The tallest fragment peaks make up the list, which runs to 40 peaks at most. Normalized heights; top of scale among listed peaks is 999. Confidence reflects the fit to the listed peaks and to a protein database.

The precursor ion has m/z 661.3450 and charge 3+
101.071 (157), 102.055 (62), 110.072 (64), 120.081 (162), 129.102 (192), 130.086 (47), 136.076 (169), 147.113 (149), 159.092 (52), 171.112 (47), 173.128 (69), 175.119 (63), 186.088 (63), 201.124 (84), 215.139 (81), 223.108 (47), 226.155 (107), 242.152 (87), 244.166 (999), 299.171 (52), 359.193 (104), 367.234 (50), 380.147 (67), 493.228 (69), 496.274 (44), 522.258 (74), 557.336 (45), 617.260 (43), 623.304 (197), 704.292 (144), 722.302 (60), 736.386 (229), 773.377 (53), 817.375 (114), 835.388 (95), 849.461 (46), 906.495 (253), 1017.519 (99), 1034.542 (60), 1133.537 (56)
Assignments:
mz,ion
147.113,y(1)+
244.166,y(2)+
359.193,y(3)+
522.258,y(4)+
623.304,y(5)+
736.386,y(6)+
849.461,y(7)+
906.495,y(8)+
1034.542,y(9)+
722.302,b(7)+
835.388,b(8)+
1133.537,b(11)+
129.102,y(1)-H2O+
130.086,y(1)-NH3+
226.155,y(2)-H2O+
1017.519,y(9)-NH3+
617.260,b(6)-H2O+
704.292,b(7)-H2O+
817.375,b(8)-H2O+
171.112,internal-GL
173.128,internal-LS-CO
186.088,internal-QG
201.124,internal-LS
215.139,internal-LT
242.152,internal-LQ
299.171,internal-LQG
380.147,internal-TYD
493.228,internal-LTYD
101.071,immonium Q
102.055,immonium E
136.076,immonium Y
Assignment: TSEM[Oxidation]GLSLLQGLLTYDPK - very high
Mods: oxidation on M4
Chemical formula: C87H144N20O30S
Cleavages seen: 11 of 17
From protein: Serine/threonine-protein kinase PITSLRE (Pitslre, Q9VPC0)
Protein's organism: Drosophila melanogaster
Stretches of unproven order: T1-S7

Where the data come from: Sample organism: Drosophila melanogaster. Digestion enzyme: trypsin. Measured on Q Exactive (HCD).